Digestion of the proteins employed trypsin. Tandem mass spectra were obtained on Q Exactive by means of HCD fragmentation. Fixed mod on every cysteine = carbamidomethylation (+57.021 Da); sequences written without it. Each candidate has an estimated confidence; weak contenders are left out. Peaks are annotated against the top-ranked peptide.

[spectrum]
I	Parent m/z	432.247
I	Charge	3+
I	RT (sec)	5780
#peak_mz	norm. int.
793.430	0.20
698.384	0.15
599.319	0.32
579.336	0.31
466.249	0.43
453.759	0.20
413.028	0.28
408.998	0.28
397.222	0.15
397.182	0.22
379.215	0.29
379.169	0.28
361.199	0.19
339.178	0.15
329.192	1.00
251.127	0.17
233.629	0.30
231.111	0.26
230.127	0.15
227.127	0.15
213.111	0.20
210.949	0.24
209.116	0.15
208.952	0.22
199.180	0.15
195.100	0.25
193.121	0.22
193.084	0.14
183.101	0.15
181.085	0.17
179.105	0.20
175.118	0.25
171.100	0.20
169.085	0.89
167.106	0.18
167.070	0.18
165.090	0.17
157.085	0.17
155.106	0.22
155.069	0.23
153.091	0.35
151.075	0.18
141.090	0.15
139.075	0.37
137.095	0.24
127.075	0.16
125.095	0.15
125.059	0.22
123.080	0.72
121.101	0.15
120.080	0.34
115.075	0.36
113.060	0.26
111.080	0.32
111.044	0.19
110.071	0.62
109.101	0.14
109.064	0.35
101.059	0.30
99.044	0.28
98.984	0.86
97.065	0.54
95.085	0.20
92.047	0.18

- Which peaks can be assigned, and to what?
  175.12,y1
329.19,y3
466.25,y4
233.63,y4++
579.34,y5
453.76,y8++
698.38,b6-H2O
110.07,H immonium
120.08,F immonium

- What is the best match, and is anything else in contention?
  QFIVDIIHPGR (98%)

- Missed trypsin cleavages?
  None present.